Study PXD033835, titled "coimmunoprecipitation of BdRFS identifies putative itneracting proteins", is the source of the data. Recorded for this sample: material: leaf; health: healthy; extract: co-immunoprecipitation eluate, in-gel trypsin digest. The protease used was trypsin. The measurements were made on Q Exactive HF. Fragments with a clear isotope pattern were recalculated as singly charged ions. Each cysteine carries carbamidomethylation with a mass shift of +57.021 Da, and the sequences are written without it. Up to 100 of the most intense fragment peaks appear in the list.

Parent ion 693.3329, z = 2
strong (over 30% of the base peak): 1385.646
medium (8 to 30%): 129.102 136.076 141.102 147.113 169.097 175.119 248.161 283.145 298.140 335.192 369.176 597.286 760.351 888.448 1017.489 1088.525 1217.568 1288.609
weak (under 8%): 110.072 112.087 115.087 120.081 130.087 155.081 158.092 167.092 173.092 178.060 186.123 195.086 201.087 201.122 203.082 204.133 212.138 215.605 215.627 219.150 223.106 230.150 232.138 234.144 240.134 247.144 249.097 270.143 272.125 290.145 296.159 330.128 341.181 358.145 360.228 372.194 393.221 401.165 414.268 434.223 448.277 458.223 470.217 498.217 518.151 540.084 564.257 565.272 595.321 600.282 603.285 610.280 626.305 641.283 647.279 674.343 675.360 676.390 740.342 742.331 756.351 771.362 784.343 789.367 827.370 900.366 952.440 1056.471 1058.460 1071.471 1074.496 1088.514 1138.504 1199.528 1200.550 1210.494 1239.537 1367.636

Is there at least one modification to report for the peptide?
None.

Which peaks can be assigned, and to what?
147.11	y1
248.16	y2
434.22	y4
597.29	y5
760.35	y6
888.45	y7
1017.49	y8
1088.53	y9
1217.57	y10
1288.61	y11
169.10	b2
298.14	b3
369.18	b4
498.22	b5
952.44	b8
1138.50	b10
129.10	y1-H2O
130.09	y1-NH3
230.15	y2-H2O
1200.55	y10-NH3
600.28	y10-H2O++
771.36	b7-H2O
141.10	a2
270.14	a3
341.18	a4
173.09	int(AE-CO)
201.09	int(AE)
272.13	int(AEA)
330.13	int(EAE)
401.17	int(AEAE)
458.22	int(EAEK)
136.08	imm Y

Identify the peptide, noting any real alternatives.
PAEAEKYYGETK - very high